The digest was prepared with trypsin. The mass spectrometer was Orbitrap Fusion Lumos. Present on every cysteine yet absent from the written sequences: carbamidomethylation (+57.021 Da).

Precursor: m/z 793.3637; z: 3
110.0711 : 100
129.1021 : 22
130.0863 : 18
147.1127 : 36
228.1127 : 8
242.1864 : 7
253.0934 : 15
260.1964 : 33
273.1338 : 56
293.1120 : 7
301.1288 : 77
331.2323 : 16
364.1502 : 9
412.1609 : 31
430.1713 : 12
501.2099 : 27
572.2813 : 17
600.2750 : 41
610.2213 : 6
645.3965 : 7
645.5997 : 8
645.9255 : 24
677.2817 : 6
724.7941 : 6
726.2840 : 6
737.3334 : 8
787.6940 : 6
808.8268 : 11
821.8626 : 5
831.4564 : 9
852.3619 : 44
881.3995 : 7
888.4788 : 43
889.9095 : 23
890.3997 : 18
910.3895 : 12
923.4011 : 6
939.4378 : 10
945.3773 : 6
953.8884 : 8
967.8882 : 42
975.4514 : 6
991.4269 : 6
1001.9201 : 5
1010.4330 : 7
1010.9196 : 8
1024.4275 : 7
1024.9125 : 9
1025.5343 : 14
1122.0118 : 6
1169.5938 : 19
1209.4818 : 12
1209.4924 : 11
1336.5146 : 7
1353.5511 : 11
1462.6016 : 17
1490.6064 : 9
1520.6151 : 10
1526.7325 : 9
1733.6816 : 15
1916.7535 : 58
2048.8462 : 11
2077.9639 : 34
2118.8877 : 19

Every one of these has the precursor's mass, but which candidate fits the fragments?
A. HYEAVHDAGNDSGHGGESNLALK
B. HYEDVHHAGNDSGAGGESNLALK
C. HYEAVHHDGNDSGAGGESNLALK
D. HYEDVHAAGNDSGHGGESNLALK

A.

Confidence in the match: high
Fragment assignments:
- 110.07: imm. H
- 129.10: y1-H2O
- 130.09: y1-NH3
- 147.11: y1
- 242.19: y2-H2O
- 253.09: int. HD
- 260.20: y2
- 273.13: a2
- 293.11: int. YE
- 301.13: b2
- 331.23: y3
- 364.15: int. YEA
- 412.16: b3-H2O
- 430.17: b3
- 501.21: b4
- 572.28: a5
- 600.28: b5
- 645.40: y6
- 677.28: b13 2+
- 737.33: b6
- 787.69: p-NH3 3+
- 831.46: y8
- 852.36: b7
- 881.40: y18-NH3 2+
- 888.48: y9
- 889.91: y18 2+
- 923.40: b8
- 939.44: y19 2+
- 967.89: b19 2+
- 1024.43: b20 2+
- 1025.53: y10
- 1169.59: y12
- 1209.49: b11
- 1336.51: b13-NH3
- 1353.55: b13
- 1462.60: a14
- 1490.61: b14
- 1526.73: y16
- 1733.68: b17
- 1916.75: b19-H2O
- 2077.96: y21
- 2118.89: b21